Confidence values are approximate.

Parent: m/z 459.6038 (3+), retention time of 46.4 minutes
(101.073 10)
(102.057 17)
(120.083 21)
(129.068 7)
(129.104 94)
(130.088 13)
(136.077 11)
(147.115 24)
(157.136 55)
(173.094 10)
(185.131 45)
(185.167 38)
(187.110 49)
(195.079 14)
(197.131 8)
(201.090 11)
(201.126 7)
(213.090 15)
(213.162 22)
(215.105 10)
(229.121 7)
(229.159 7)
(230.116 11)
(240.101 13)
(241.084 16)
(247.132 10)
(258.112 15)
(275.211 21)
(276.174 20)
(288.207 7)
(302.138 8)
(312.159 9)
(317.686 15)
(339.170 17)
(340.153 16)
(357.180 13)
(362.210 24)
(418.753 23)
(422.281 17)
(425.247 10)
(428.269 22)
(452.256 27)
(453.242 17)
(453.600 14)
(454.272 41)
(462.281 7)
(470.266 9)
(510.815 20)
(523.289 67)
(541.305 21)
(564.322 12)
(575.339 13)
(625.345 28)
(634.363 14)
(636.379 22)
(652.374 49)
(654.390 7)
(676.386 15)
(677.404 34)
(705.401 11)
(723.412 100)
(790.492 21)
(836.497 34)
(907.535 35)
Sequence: QEVIALAETFKK (prob. 99%)
Modifications: none
Elemental formula: C63H105N15O19
Error: +13.4 ppm
Bonds covered: 9 of 11
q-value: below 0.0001
Assigned peaks: y1 at 147.115; y2 at 275.211; y3 at 422.281; y5 at 652.374; y6 at 723.412; y6^2 at 362.210; y7 at 836.497; y7^2 at 418.753; y8 at 907.535; y8^2 at 454.272; y9^2 at 510.815; b2 at 258.112; b3 at 357.180; b4 at 470.266; b5 at 541.305; b6 at 654.390; y1-H2O at 129.104; y1-NH3 at 130.088; y5-H2O at 634.363; y5-H2O^2 at 317.686; y6-H2O at 705.401; b2-H2O at 240.101; b2-NH3 at 241.084; b3-H2O at 339.170; b3-NH3 at 340.153; b4-H2O at 452.256; b4-NH3 at 453.242; b5-H2O at 523.289; b6-H2O at 636.379; a1 at 101.073; a2 at 230.116; precursor-H2O^3 at 453.600; int IA-CO at 157.136; int AE-CO at 173.094; int IA at 185.131; int VI-CO at 185.167; int AE at 201.090; int EV-CO at 201.126; int VI at 213.162; int EV at 229.121; int FK at 276.174; int AET at 302.138; Imm-E at 102.057; Imm-F at 120.083

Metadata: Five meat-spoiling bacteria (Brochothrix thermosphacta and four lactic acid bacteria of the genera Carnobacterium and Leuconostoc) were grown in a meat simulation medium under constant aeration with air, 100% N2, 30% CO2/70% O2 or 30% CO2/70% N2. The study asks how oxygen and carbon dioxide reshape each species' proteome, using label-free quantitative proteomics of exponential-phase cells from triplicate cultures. The sample: material: bacterial cells; medium: meat simulation medium; time: exponential growth phase. The protein sample was treated with trypsin for digestion. Spectra were acquired by HCD fragmentation; the instrument was Q Exactive HF-X.